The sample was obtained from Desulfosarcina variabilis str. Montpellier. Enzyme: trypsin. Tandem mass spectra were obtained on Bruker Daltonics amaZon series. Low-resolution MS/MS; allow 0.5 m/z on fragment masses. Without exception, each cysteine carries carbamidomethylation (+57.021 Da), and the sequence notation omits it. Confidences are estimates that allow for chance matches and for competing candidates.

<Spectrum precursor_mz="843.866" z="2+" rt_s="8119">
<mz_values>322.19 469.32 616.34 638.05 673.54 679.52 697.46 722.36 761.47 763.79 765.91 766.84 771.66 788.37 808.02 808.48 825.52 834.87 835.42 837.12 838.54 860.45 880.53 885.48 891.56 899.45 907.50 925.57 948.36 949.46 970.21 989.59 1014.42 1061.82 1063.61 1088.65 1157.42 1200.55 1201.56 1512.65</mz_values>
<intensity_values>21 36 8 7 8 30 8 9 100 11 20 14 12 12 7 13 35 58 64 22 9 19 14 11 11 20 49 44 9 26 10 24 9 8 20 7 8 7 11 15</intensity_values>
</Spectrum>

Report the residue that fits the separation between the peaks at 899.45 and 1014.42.
It works out to 114.97, which fits aspartate (D) (residue mass 115.03).

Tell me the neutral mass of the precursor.
1685.717 Da [(m/z − 1.00728) × 2].

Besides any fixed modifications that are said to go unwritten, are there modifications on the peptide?
No.

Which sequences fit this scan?
GVSYCATCDGFFFR [firm]

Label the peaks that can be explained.
834.87 is prec-H2O^2+, 469.32 is y3, 322.19 is y2, 765.91 is y12^2+, 899.45 is b8, 1512.65 is b13, 788.37 is y6, 722.36 is y11^2+ or b7-NH3, 948.36 is y7, 1014.42 is b9, 673.54 is y5, 616.34 is y4, 1200.55 is b11-H2O

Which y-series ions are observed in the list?
y2, y3, y4, y5, y6, y7 and y12.

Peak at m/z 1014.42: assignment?
The annotation at m/z 1014.42 is b9, which stands for the first 9 residues (GVSYCATCD), charge 1+.

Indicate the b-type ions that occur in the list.
b8, b9 and b13.